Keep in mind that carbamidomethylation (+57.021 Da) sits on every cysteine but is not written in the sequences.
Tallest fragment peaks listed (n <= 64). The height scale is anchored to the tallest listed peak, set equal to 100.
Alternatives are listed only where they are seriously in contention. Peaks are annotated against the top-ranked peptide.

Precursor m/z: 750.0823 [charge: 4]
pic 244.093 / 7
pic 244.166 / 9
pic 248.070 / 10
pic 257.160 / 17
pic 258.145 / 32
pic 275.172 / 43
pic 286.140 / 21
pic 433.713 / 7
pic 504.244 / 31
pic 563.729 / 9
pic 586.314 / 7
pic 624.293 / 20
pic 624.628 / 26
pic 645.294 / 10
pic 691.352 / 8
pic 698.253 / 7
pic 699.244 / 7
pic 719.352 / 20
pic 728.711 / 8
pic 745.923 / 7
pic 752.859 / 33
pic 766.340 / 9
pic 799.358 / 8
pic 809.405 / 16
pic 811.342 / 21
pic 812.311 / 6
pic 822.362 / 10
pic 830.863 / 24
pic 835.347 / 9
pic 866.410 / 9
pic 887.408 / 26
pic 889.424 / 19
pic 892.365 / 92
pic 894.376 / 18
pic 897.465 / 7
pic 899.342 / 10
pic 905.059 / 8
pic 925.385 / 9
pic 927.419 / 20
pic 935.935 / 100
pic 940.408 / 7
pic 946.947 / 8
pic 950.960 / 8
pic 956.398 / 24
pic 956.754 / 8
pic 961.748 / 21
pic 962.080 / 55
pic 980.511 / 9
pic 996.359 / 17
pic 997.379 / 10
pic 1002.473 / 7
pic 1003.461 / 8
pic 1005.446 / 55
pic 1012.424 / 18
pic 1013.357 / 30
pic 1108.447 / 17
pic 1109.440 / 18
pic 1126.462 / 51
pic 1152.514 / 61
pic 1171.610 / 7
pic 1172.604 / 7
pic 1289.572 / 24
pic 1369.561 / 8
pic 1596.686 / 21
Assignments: 275.172: y2, 504.244: y4, 835.347: y7, 892.365: y8, 1005.446: y9, 1152.514: y10, 1289.572: y11, 645.294: y11(2+), 766.340: y13(2+), 830.863: y14(2+), 887.408: y15(2+), 935.935: y16(2+), 624.293: y16(3+), 961.748: y25(3+), 286.140: b3, 811.342: b7, 925.385: b8, 1012.424: b9, 1126.462: b10, 563.729: b10(2+), 257.160: y2-H2O, 822.362: y14-NH3(2+), 927.419: y16-NH3(2+), 1108.447: b10-H2O, 1109.440: b10-NH3, 258.145: a3, 244.093: internal EN, 719.352: internal PLENQH, 624.628: y16(3+) isotope, 962.080: y25(3+) isotope
Leading candidate: IGDVCHENSNPLENQHFIGSEDNDQK at M+1, fairly confident
Mods: only the fixed ones
Backbone bonds with an ion: 16 of 25
Protein match: Zinc finger and BTB domain-containing protein 38 (ZBTB38, Q8NAP3)
Location: 1158-1183

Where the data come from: Sample organism: Homo sapiens. Conditions of this sample: strain: U2OS; treatment: hydroxyurea; time: 2 h; extract: His10-SUMO-2 conjugate purification (denaturing). Digestion was done with trypsin. The experiment used HCD for fragmentation.